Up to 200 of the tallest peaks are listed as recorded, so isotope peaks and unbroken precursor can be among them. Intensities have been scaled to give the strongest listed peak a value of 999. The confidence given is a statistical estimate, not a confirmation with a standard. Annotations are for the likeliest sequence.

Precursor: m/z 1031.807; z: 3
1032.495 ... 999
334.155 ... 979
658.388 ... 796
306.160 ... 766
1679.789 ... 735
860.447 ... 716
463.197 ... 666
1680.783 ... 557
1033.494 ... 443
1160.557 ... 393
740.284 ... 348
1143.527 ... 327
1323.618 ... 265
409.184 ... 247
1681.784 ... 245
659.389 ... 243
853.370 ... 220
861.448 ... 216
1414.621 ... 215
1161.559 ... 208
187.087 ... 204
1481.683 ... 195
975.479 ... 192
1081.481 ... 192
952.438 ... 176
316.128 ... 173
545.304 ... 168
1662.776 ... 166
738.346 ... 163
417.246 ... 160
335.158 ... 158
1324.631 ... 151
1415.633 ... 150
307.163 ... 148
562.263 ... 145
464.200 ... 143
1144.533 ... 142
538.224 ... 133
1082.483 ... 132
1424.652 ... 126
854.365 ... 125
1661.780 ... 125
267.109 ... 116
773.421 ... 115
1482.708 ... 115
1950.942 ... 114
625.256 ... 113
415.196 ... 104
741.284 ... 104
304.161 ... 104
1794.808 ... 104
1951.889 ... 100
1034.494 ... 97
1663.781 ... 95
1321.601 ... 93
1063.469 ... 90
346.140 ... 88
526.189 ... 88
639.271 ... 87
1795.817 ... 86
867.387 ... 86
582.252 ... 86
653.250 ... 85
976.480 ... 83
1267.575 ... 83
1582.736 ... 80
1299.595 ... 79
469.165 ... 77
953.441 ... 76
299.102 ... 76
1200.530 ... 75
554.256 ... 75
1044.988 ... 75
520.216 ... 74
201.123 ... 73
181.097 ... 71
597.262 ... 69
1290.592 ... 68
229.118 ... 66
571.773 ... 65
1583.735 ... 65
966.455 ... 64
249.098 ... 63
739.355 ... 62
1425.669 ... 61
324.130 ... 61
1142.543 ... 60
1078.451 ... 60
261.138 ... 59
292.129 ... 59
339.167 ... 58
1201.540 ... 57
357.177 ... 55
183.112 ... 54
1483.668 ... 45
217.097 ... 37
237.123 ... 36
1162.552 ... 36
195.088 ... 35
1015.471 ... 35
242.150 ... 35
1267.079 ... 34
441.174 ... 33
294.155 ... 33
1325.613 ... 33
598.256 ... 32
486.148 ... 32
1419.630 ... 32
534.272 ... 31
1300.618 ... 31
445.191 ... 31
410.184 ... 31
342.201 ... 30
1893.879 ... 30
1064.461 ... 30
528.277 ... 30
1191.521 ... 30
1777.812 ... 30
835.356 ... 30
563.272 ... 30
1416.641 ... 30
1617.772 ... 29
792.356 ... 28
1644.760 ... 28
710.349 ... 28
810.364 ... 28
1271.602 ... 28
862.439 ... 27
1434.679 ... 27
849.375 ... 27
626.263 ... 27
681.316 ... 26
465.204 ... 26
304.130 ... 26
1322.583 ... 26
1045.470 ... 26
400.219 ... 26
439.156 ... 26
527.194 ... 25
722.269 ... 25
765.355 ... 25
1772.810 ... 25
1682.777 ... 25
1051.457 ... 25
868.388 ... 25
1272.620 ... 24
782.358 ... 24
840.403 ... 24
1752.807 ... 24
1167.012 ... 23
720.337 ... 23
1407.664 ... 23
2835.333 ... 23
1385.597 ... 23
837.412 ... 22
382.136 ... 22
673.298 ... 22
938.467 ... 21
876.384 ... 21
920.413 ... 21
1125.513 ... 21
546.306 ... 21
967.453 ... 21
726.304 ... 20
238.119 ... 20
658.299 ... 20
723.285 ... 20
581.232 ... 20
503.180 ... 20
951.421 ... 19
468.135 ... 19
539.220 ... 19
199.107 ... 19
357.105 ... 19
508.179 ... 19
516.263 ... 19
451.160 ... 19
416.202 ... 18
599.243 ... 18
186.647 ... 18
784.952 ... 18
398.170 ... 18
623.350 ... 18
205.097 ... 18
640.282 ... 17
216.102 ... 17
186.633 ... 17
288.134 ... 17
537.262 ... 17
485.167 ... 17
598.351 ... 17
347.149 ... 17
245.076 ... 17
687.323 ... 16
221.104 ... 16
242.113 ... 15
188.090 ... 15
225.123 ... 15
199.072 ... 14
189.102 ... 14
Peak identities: 304.161 (y2 +ER) | 417.246 (y3 +L) | 545.304 (y4 +Q) | 658.388 (y5 +L) | 773.421 (y6 +D) | 860.447 (y7 +S) | 975.479 (y8 +D) | 1160.557 (y10 +QG) | 1323.618 (y11 +Y) | 1424.652 (y12 +T) | 1481.683 (y13 +G) | 1582.736 (y14 +T) | 1679.789 (y15 +P) | 840.403 (y15++) | 1794.808 (y16 +D) | 1893.879 (y17 +V) | 334.155 (b2 +FW) | 463.197 (b3 +E) | 562.263 (b4 +V) | 1200.530 (b10) | 1299.595 (b11 +V) | 1414.621 (b12 +D) | 400.219 (y3-NH3) | 528.277 (y4-NH3) | 1015.471 (y9-NH3) | 1142.543 (y10-H2O) | 571.773 (y10-H2O++) | 1661.780 (y15-H2O) | 1662.776 (y15-NH3) | 445.191 (b3-H2O) | 1125.513 (b9-H2O) | 1051.457 (b19-NH3++) | 306.160 (a2) | 534.272 (a4) | 1271.602 (a11) | 181.097 (internal-PT-H2O) | 183.112 (internal-IS-H2O) | 195.088 (internal-HG) | 199.107 (internal-PT) | 201.123 (internal-IS) | 229.118 (internal-EV) | 242.150 (internal-LQ) | 245.076 (internal-DE) | 249.098 (internal-EH-H2O) | 267.109 (internal-EH) | 288.134 (internal-WE-CO) | 292.129 (internal-YQ) | 294.155 (internal-HGV) | 316.128 (internal-WE) | 324.130 (internal-EHG) | 342.201 (internal-EVI) | 357.177 (internal-DLQ) | 382.136 (internal-DEH) | 409.184 (internal-HGVD) | 415.196 (internal-WEV) | 439.156 (internal-DEHG) | 469.165 (internal-SDEH) | 307.163 (a2 iso1) | 335.158 (b2 iso1) | 410.184 (internal-HGVD iso1) | 416.202 (internal-WEV iso1) | 464.200 (b3 iso1) | 465.204 (b3 iso2) | 546.306 (y4 iso1) | 659.389 (y5 iso1) | 861.448 (y7 iso1) | 976.480 (y8 iso1) | 1161.559 (y10 iso1) | 1201.540 (b10 iso1) | 1324.631 (y11 iso1) | 1415.633 (b12 iso1) | 1416.641 (b12 iso2) | 1583.735 (y14 iso1) | 1663.781 (y15-NH3 iso1) | 1680.783 (y15 iso1) | 1681.784 (y15 iso2) | 1682.777 (y15 iso3) | 1795.817 (y16 iso1)
Plausible peptides: {"FWEVISDEHGVDPTGTYQGDSDLQLER": "firm"}
Mods: none; Intensity explained: 60%; Backbone bonds with an ion: 18 of 26; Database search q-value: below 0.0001; Measured neutral mass: 3092.399 Da

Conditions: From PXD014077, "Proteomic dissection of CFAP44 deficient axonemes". The sample material stems from Leishmania mexicana MHOM/GT/2001/U1103. Recorded for this sample: strain: MHOM/GT/2001/U1103 Cas9 T7; material: flagellar skeletons (axonemes) of promastigotes; genotype: parental (Cas9 T7); extract: detergent- and salt-insoluble flagellar skeleton fraction. The digestion used trypsin. Data were collected with HCD fragmentation on Q Exactive.